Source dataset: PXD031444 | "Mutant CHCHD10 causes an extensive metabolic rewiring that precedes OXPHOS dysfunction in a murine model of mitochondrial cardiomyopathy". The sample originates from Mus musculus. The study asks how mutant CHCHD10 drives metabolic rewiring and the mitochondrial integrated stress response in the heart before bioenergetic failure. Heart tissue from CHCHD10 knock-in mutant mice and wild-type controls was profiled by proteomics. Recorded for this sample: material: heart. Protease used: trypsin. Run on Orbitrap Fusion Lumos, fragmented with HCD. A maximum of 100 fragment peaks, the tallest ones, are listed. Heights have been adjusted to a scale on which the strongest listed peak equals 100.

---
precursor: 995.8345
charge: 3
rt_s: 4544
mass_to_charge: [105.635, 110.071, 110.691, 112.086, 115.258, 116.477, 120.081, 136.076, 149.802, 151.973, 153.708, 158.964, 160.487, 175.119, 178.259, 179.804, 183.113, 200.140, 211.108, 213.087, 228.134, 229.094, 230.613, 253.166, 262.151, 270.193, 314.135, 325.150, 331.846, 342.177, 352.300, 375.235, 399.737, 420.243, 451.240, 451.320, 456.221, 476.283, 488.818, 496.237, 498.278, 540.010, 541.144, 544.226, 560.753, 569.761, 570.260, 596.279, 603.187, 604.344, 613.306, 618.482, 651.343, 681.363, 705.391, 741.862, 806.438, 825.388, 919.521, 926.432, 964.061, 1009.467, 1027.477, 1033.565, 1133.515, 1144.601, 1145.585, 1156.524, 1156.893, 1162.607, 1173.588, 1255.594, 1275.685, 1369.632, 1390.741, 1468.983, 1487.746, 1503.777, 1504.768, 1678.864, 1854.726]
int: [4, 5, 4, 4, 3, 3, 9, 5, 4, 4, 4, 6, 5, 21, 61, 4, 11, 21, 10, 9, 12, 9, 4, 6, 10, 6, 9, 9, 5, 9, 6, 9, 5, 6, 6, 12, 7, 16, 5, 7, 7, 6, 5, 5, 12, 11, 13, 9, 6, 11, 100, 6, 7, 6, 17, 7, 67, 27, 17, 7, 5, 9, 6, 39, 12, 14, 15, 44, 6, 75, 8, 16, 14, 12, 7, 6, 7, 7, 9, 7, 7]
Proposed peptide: IRNNDPDTTEVNLNNIENITTQTLSR - firm
Modifications: none
Elemental formula: C122H205N39O48
Calculated monoisotopic mass: 2984.4799 Da
Error: +0.6 ppm
Source protein: Leiomodin-2 (Lmod2, Q3UHZ5)
Residues: 213-238
Species: Mus musculus
Residues the ladder does not order: I1-R2, P6-D7
Annotation:
| m/z | ion |
|---|---|
| 112.086 | immonium R-17 |
| 175.119 | y1 |
| 200.140 | int(NL-28) |
| 213.087 | int(DP) |
| 228.134 | int(NL) |
| 229.094 | int(NN) |
| 253.166 | b2-17 |
| 262.151 | y2 |
| 270.193 | b2 |
| 314.135 | int(PDT) |
| 342.177 | int(NLN) |
| 375.235 | y3 |
| 456.221 | int(NLNN) |
| 476.283 | y4 |
| 498.278 | b4 |
| 544.226 | int(PDTTE) |
| 569.761 | b10-18^2+ |
| 570.260 | b10-18^2+ iso1 |
| 596.279 | b5-17 |
| 604.344 | y5 |
| 613.306 | b5 |
| 705.391 | y6 |
| 741.862 | b13^2+ |
| 806.438 | y7 |
| 825.388 | b7 |
| 919.521 | y8 |
| 926.432 | b8 |
| 1009.467 | b9-18 |
| 1027.477 | b9 |
| 1033.565 | y9 |
| 1144.601 | y10-18 |
| 1145.585 | y10-17 |
| 1156.524 | b10 |
| 1162.607 | y10 |
| 1255.594 | b11 |
| 1275.685 | y11 |
| 1369.632 | b12 |
| 1503.777 | y13 |
| 1504.768 | y13 iso1 |